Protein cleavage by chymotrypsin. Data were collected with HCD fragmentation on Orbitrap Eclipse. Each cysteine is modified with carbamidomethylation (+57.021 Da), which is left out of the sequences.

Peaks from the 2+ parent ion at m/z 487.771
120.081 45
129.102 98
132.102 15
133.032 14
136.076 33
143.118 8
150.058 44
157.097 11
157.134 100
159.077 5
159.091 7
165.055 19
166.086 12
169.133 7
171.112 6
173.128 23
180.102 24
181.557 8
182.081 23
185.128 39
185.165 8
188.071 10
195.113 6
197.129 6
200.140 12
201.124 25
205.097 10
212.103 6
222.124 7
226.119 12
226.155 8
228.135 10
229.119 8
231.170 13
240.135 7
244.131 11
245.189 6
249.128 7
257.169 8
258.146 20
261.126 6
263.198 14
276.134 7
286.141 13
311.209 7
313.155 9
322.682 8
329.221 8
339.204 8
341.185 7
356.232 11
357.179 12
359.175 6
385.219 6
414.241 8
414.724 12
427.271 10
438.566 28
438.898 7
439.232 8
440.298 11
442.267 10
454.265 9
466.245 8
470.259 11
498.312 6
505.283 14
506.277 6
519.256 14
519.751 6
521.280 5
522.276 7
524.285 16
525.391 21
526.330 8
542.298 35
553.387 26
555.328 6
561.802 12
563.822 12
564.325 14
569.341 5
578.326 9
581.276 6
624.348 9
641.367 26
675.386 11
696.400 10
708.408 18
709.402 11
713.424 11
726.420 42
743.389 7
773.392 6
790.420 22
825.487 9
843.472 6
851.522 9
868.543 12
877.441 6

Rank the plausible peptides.
ALDGLKQVM [almost certain, 99%]

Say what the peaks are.
150.058	y1
157.134	a2
185.128	b2
249.128	y2
286.141	internal LDG
356.232	internal KQV
357.179	b4
359.175	y3-H2O
427.271	internal GLKQ
442.267	a5
470.259	b5
505.283	y4
675.386	y6
708.408	b7-H2O
726.420	b7
773.392	y7-NH3
790.420	y7
825.487	b8

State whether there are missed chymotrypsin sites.
The sequence shows 2: after L2 and L5.

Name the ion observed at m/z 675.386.
mz=675.386; ion=y6; description=the last 6 residues (GLKQVM), charge 1+